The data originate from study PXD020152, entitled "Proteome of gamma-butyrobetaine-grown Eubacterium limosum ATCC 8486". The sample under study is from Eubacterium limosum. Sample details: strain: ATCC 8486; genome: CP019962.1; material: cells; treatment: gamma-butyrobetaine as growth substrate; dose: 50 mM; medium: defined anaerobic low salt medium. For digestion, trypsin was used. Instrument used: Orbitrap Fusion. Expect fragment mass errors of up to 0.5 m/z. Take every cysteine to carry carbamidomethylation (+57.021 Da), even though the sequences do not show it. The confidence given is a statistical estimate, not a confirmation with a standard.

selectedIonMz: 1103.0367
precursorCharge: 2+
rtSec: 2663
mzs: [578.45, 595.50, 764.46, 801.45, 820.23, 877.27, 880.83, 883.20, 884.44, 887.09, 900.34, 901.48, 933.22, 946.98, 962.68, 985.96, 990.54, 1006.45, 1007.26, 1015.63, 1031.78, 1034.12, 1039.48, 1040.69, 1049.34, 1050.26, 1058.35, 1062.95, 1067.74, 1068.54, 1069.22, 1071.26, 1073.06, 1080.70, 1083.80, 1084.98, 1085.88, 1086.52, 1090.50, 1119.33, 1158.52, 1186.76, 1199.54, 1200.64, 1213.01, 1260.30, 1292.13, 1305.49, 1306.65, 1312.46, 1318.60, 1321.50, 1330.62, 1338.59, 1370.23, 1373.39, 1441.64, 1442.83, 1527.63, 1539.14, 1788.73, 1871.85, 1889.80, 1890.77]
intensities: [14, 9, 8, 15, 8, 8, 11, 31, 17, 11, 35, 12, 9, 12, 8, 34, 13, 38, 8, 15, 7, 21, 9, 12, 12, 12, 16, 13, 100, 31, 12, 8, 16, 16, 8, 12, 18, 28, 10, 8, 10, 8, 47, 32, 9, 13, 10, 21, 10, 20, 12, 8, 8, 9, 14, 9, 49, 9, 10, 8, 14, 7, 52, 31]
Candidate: AKELDMLVDAILESMETPEA 0.99
Formula: C94H157N21O35S2 | Calculated monoisotopic mass: 2204.0592 Da | Error: -0.2 ppm | Intensity explained: 53% | Cleavages seen: 10 of 19 | From protein: FprA family A-type flavoprotein (B2M23_14785, A0AAC9QWE3) | Location: 388-407 | Neutral mass: 2204.059 Da
Peaks accounted for:
764.46: y7
801.45: b7
883.20: b8-17
900.34: b8
901.48: b8 iso1
1006.45: y9
1007.26: y9 iso1
1015.63: b9
1067.74: y19(2+)
1086.52: b10
1119.33: y10
1199.54: b11
1200.64: b11 iso1
1305.49: y12
1306.65: y12 iso1
1312.46: b12
1441.64: b13
1442.83: b13 iso1
1788.73: b16
1871.85: b17-18
1889.80: b17
1890.77: b17 iso1